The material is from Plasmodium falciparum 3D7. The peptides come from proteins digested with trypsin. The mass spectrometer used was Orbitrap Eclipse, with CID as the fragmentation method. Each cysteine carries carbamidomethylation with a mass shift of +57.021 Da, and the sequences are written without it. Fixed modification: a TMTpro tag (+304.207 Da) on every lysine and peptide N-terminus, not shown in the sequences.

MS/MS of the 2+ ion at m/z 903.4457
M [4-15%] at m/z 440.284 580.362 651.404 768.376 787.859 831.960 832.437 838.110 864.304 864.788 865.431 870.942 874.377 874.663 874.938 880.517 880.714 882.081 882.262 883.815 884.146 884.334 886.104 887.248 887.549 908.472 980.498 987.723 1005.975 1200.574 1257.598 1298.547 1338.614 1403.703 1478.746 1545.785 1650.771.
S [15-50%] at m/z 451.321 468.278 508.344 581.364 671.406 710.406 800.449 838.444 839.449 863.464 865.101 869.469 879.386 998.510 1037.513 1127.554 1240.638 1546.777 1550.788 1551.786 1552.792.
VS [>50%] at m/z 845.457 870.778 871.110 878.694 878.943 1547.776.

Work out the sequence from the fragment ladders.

In neutral form, the 2+ precursor at m/z 903.4457 has a mass of 1804.877 Da.

Starting from water plus a proton (19.018), the y series reads from the C-terminus:
y1 451.321: +432.303 = K(+304.21)
y2 508.344: +57.023 = G
y3 671.406: +163.062 = Y
y4 800.449: +129.043 = E
y(n) 1338.614: +538.165 = a stretch that the mass alone does not identify
From: last y ion; to: whole peptide (MH+); difference: 467.27 = Y with the terminal +304.21

Beginning at a proton (1.007), read the b ions from the N-terminus:
b1 468.278: +467.271 = Y with the terminal +304.21
b2 581.364: +113.086 = L/I
b3 710.406: +129.042 = E
b4 839.449: +129.043 = E
b(n) 1298.547: +459.098 = a stretch that the mass alone does not identify
(MH+ - H2O) less the final b ion: 489.33 = perhaps G + K(+304.21) (order unknown)

b 839.449 plus y 800.449 differs from the neutral mass plus two protons by 166.99 = S(+79.97)

The peptide YLEES[+79.9663]EYGK is the match, with a theoretical mass of 1804.878 Da. The mass differences alone cannot distinguish L from I.

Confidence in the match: 99%
Interpreted peaks: 440.284: a1, 451.321: y1, 468.278: b1, 508.344: y2, 581.364: b2, 671.406: y3, 710.406: b3, 800.449: y4, 839.449: b4, 869.469: y5-H3PO4, 908.472: b5-H3PO4, 998.510: y6-H3PO4, 1037.513: b6-H3PO4, 1127.554: y7-H3PO4, 1200.574: b7-H3PO4, 1240.638: y8-H3PO4, 1257.598: b8-H3PO4, 1298.547: b7, 1338.614: y8